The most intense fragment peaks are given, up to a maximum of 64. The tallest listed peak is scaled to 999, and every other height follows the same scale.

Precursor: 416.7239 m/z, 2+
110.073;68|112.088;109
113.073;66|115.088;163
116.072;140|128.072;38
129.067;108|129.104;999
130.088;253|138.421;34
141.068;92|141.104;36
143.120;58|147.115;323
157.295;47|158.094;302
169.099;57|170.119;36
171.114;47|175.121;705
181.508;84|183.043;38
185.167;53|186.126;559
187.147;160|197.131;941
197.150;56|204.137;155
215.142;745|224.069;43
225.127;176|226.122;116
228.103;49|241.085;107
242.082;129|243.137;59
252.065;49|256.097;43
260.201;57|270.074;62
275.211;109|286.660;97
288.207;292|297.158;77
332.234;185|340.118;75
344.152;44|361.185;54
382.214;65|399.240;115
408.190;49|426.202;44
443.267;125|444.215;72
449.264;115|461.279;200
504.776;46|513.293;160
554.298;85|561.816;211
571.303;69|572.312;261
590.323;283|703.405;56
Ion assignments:
* 129.104 = y1-H2O
* 215.142 = a2
* 147.115 = y1
* 590.323 = y5
* 572.312 = y5-H2O
* 130.088 = y1-NH3
* 461.279 = y4
* 332.234 = y3
* 225.127 = b2-H2O
* 443.267 = y4-H2O
* 275.211 = y2
* 286.660 = y5-H2O^2
* 444.215 = internal EEGK
* 243.137 = b2
* 703.405 = y6
Call: ELEEGKK
Match confidence: 99%
Modified residues: none; Formula: C35H61N9O14; Monoisotopic mass: 831.4338 Da; Mass error: -0.7 ppm; Matched intensity: 38%; Backbone bonds with an ion: 6 of 6; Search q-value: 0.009; Residues whose order the peaks leave open: none

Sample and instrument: Origin (species): Drosophila melanogaster. Sample details: strain: Schneider 2 (S2) cells; material: cultured cells; medium: Sf-900II serum-free medium. Peptides were produced with trypsin as the protease.